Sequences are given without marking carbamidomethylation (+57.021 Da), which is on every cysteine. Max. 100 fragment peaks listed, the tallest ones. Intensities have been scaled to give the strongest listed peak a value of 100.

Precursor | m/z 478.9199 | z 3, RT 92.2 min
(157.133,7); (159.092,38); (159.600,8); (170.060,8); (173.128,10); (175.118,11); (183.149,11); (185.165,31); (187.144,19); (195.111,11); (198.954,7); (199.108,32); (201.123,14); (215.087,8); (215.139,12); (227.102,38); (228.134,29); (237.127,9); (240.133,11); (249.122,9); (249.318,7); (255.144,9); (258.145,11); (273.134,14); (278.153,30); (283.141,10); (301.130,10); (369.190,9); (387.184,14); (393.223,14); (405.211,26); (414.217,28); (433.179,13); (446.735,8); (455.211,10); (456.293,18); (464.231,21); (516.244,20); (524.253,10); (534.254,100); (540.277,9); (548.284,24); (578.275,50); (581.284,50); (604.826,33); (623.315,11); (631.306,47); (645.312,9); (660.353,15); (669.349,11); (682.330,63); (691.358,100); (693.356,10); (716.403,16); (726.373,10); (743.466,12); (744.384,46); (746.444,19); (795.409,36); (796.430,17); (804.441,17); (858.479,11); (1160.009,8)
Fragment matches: 159.09 is imm. W, 199.11 is internal EP-28, 227.10 is internal EP, 228.13 is internal LN, 240.13 is b2-18, 258.15 is b2, 273.13 is internal NW-28, 278.15 is y2, 301.13 is internal NW, 405.21 is b3, 464.23 is y3, 516.24 is b4-18, 534.25 is b4, 578.28 is y4, 631.31 is b5, 645.31 is y10-17^2+, 691.36 is y5, 726.37 is b6-18, 744.38 is b6, 804.44 is y6
Rank 1: KEFEPLLNWMK
Estimated confidence: high
Modified residues: none
Elemental formula: C68H103N15O17S
Mass error: +0.1 ppm
Share of listed intensity explained: 50%
Taxon: Cricetulus griseus
Peptide ends: one end was not made by the enzyme

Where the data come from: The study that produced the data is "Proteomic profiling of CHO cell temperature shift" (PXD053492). Sample source (organism): Cricetulus griseus. Experimental condition: strain: CHO-K1 (monoclonal antibody producing); material: cells; medium: SFM-II; treatment: temperature shift to 31 °C. Cleavage enzyme: trypsin. The peptide ions were fragmented by HCD; the mass spectrometer was Orbitrap Eclipse.